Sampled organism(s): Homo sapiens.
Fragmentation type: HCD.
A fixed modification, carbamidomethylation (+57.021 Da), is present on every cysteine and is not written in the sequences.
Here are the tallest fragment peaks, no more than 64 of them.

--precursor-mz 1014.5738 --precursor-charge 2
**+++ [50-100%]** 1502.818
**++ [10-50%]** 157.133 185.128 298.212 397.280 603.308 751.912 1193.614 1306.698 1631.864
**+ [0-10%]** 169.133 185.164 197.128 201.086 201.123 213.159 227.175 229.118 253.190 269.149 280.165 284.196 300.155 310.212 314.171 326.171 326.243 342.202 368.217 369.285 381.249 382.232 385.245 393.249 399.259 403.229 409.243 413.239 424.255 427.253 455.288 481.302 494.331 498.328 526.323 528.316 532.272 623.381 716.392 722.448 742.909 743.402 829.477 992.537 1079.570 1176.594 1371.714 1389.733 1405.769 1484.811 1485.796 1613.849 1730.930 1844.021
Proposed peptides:
* ALLVEPVINSYLLAERDL: firm
Molecular formula: C93H154N22O28
Theoretical neutral mass: 2027.1303 Da
Explained intensity: 90%
Bonds covered: 14 of 17
From protein: Protein-glutamine gamma-glutamyltransferase 2 (TGM2, P21980)
Position in protein: 565-582
Neutral mass: 2027.133 Da
Order not shown by the fragments: A1-L2, R16-L18
Assigned peaks: 403.229 y3 | 532.272 y4 | 603.308 y5 | 716.392 y6 | 829.477 y7 | 992.537 y8 | 1079.570 y9 | 1193.614 y10 | 1306.698 y11 | 1405.769 y12 | 1502.818 y13 | 751.912 y13++ | 1631.864 y14 | 1730.930 y15 | 1844.021 y16 | 185.128 b2 | 298.212 b3 | 397.280 b4 | 526.323 b5 | 623.381 b6 | 722.448 b7 | 229.118 y2-H2O | 1176.594 y10-NH3 | 1484.811 y13-H2O | 1485.796 y13-NH3 | 742.909 y13-H2O++ | 743.402 y13-NH3++ | 1613.849 y14-H2O | 157.133 a2 | 369.285 a4 | 498.328 a5 | 169.133 PV-CO internal | 185.164 LV-CO internal | 197.128 PV internal | 201.086 AE internal | 213.159 LV internal | 227.175 LL internal | 310.212 PVI internal | 314.171 LAE internal | 326.171 VEP internal | 326.243 LLV internal | 342.202 LVE internal | 424.255 PVIN internal | 427.253 LLAE internal | 455.288 LLVE internal